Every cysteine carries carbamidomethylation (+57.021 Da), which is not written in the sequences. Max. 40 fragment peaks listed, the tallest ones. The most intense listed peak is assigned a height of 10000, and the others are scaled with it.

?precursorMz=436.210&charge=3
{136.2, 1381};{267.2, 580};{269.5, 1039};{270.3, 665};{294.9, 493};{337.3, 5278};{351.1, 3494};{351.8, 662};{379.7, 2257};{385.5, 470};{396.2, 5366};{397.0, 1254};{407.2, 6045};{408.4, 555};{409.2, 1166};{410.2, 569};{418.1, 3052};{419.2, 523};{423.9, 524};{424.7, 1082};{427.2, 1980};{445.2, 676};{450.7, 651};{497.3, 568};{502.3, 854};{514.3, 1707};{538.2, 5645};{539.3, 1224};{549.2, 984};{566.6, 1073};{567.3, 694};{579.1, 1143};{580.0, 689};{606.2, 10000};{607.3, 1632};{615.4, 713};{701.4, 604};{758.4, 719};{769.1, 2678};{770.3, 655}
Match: LRHMYGMNER (confidence 99%)
Modified residues: none | Chemical formula: C54H87N19O15S2 | Monoisotopic mass: 1305.6070 Da | Cleavages seen: 8 of 9 | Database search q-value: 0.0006 | Species: Trichococcus patagoniensis | Precursor neutral mass: 1305.608 Da | Order not fixed by the main ion series: L1-R2
Ions assigned: 136.2 imm. Y, 269.5 b4^2, 270.3 b2, 351.1 b5^2, 379.7 b6^2, 407.2 b3, 408.4 b3 iso1, 418.1 y3, 419.2 y3 iso1, 445.2 b7^2, 450.7 y7^2, 502.3 b8^2, 538.2 b4, 539.3 b4 iso1, 549.2 y4, 566.6 b9^2, 606.2 y5, 607.3 y5 iso1, 701.4 b5, 758.4 b6, 769.1 y6, 770.3 y6 iso1

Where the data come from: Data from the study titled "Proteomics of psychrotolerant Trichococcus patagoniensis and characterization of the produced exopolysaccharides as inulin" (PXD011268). Sample source (organism): Trichococcus patagoniensis. The study examines cold adaptation in the psychrotolerant bacterium Trichococcus patagoniensis, which grows best at 30 °C but can grow below 0 °C and produces exopolysaccharide in the cold. Proteomes of cells grown at 0 °C and 30 °C were compared in quadruplicate cultures. Each sample was split into 4 gel slices, and the exopolysaccharide was characterised. Sample details: strain: DSM 18806T; material: cells; treatment: growth at 30 °C; extract: French press lysate, in-gel tryptic digest; fraction: gel slice d. The enzyme used for digestion was trypsin. The spectra come from LTQ Orbitrap, and fragmentation was by CID. Expect fragment mass errors of up to 0.5 m/z.